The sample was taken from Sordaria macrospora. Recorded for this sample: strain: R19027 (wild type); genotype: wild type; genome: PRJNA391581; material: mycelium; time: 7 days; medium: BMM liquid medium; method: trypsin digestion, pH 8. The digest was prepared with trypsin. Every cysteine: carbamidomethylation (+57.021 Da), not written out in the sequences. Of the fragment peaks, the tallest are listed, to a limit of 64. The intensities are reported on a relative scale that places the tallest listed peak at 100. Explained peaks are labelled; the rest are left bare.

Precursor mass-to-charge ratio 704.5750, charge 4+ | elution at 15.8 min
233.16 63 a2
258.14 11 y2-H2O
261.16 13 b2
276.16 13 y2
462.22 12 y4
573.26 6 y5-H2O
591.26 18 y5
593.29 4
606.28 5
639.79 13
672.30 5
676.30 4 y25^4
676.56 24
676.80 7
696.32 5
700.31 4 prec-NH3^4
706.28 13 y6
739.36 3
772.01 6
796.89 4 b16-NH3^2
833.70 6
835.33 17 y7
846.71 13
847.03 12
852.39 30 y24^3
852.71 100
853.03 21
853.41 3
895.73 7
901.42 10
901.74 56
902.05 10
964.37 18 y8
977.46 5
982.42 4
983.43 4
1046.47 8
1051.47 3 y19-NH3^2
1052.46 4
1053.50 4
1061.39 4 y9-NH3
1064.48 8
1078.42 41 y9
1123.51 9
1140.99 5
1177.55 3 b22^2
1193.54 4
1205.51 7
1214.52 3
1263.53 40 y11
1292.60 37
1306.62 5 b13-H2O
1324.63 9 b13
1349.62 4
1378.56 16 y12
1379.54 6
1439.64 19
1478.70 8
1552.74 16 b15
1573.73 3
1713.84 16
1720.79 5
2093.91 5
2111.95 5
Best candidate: IFGGQGHRPSEASIDGKNEEDEGEEK (90%)
PTMs: none; Calculated monoisotopic mass: 2814.2693 Da; Precursor mass error: +0.6 ppm; Backbone bonds with an ion: 12 of 25; Source protein: FmHP protein (SMACR_07840, A0A8S8ZLP4); Protein positions: 318-343; Protein's organism: Sordaria macrospora; Order taken from the database: G3-S13, G16-K17, G23-E24, E25-K26